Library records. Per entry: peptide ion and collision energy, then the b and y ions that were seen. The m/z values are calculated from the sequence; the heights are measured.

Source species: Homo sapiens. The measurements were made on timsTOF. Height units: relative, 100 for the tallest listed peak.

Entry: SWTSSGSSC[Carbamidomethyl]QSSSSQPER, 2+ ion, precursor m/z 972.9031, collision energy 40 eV
• 375.166 , 42 b3
• 401.214 , 38 y3
• 462.198 , 36 b4
• 529.273 , 100 y4
• 549.230 , 37 b5
• 606.252 , 60 b6
• 616.305 , 60 y5
• 693.284 , 62 b7
• 703.337 , 43 y6
• 790.369 , 74 y7
• 877.401 , 61 y8
• 940.346 , 34 b9
• 1005.460 , 58 y9
• 1068.405 , 31 b10
• 1155.437 , 28 b11
• 1165.490 , 26 y10
• 1242.469 , 42 b12
• 1252.522 , 24 y11
• 1416.533 , 26 b14
• 1544.592 , 24 b15

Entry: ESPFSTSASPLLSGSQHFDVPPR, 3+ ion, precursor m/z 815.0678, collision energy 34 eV
• 314.135 , 84 b3
• 369.224 , 91 y3
• 461.203 , 64 b4
• 468.293 , 52 y4
• 548.235 , 49 b5
• 649.283 , 41 b6
• 730.388 , 53 y6
• 736.315 , 46 b7
• 775.410 , 98 y14^2
• 807.352 , 56 b8
• 818.926 , 66 y15^2
• 854.444 , 84 y16^2
• 897.960 , 53 y17^2
• 948.484 , 100 y18^2
• 992.000 , 66 y19^2
• 1065.534 , 60 y20^2
• 1086.516 , 46 b21^2
• 1114.061 , 57 y21^2

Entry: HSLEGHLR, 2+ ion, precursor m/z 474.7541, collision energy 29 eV
• 225.098 , 21 b2
• 288.203 , 12 y2
• 425.262 , 15 y3
• 524.246 , 19 b5
• 611.326 , 10 y5
• 724.410 , 41 y6
• 774.389 , 10 b7
• 811.442 , 100 y7

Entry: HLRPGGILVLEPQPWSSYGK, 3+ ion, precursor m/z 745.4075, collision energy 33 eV
• 251.150 , 12 b2
• 366.219 , 35 b7^2
• 367.198 , 29 y3
• 407.251 , 23 b3
• 422.761 , 29 b8^2
• 454.230 , 16 y4
• 472.295 , 34 b9^2
• 476.730 , 30 y8^2
• 525.256 , 37 y9^2
• 528.837 , 96 b10^2
• 541.262 , 21 y5
• 589.777 , 23 y10^2
• 593.359 , 100 b11^2
• 641.885 , 29 b12^2
• 695.854 , 40 y12^2
• 705.914 , 32 b13^2
• 727.341 , 11 y6
• 731.431 , 45 b7
• 824.394 , 39 y7
• 844.515 , 37 b8
• 890.996 , 29 b16^2
• 934.513 , 9 b17^2
• 943.584 , 18 b9
• 952.452 , 18 y8
• 992.536 , 39 y18^2
• 1049.078 , 26 y19^2
• 1049.505 , 55 y9
• 1056.668 , 12 b10
• 1178.548 , 8 y10
• 1185.710 , 27 b11
• 1291.632 , 13 y11

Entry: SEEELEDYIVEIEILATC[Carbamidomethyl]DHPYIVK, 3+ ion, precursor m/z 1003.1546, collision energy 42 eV
• 217.082 , 82 b2
• 346.124 , 53 b3
• 475.167 , 97 b4
• 588.251 , 33 b5
• 619.381 , 74 y5
• 717.294 , 37 b6
• 832.321 , 39 b7
• 836.442 , 45 y14^2
• 900.964 , 86 y15^2
• 950.498 , 82 y16^2
• 995.384 , 25 b8
• 1007.040 , 69 y17^2
• 1088.572 , 31 y18^2
• 1108.468 , 46 b9
• 1132.546 , 34 y9
• 1146.085 , 62 y19^2
• 1203.583 , 42 y10
• 1210.606 , 58 y20^2
• 1331.670 , 68 y22^2
• 1396.191 , 100 y23^2

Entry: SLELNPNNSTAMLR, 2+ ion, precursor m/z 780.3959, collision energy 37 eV
• 201.123 , 30 b2
• 288.203 , 23 y2
• 330.166 , 46 b3
• 419.243 , 15 y3
• 443.250 , 60 b4
• 490.281 , 19 y4
• 557.293 , 12 b5
• 591.328 , 21 y5
• 678.360 , 18 y6
• 792.403 , 13 y7
• 906.446 , 18 y8
• 1003.499 , 100 y9
• 1117.542 , 15 y10
• 1230.626 , 19 y11
• 1359.669 , 9 y12
• 1385.673 , 7 b13

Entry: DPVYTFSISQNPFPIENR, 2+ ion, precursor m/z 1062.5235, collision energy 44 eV
• 289.162 , 20 y2
• 312.155 , 30 b3
• 418.204 , 44 y3
• 475.219 , 65 b4
• 531.289 , 33 y4
• 576.266 , 28 b5
• 628.341 , 100 y5
• 723.335 , 36 b6
• 810.367 , 46 b7
• 872.462 , 98 y7
• 923.451 , 24 b8
• 986.505 , 22 y8
• 1010.483 , 24 b9
• 1114.564 , 13 y9
• 1138.542 , 14 b10
• 1201.596 , 25 y10
• 1252.584 , 19 b11
• 1314.680 , 28 y11
• 1401.712 , 35 y12
• 1548.781 , 22 y13
• 1593.758 , 42 b14
• 1649.828 , 10 y14